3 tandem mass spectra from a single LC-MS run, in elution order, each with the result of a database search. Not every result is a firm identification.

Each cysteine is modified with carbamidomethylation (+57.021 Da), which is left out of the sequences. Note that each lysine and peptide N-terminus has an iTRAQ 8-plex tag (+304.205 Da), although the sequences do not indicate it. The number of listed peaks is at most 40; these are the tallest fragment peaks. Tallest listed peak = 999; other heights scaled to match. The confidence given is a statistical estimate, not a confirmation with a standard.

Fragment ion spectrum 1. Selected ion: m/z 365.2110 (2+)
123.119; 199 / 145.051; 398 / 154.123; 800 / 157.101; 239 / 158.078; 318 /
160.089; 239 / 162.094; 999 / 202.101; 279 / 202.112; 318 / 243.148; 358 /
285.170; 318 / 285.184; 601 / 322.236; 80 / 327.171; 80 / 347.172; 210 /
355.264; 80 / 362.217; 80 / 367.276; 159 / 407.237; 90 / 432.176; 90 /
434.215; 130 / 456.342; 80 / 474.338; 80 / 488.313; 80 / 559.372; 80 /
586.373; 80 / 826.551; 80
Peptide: no peptide assigned

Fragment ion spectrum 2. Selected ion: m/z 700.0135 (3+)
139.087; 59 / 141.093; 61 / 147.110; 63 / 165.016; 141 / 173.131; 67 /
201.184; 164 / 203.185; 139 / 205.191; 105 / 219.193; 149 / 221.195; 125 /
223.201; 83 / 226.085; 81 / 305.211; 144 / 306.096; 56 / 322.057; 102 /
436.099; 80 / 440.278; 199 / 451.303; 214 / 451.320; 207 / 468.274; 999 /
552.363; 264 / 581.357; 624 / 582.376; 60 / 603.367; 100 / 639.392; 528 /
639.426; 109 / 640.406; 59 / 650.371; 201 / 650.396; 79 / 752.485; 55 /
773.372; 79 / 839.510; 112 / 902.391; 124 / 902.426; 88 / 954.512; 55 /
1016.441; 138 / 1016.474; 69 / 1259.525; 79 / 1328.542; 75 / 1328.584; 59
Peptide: no confident match

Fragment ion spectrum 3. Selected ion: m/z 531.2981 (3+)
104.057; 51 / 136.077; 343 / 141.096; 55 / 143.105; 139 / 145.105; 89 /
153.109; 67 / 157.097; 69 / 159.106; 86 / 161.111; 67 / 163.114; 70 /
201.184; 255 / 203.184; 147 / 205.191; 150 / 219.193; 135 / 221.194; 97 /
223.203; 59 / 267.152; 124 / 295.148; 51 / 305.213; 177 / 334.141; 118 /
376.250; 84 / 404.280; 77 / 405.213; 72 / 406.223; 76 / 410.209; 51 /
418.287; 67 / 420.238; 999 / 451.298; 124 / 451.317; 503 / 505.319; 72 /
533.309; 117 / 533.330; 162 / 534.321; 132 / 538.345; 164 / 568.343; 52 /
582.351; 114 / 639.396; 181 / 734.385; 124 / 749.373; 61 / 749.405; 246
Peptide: unknown

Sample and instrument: Taxon: Felis catus. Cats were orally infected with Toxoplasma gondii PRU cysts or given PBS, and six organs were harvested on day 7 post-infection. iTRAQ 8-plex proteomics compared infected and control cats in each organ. Digestion of the proteins employed trypsin. The peptides were measured on TripleTOF 5600.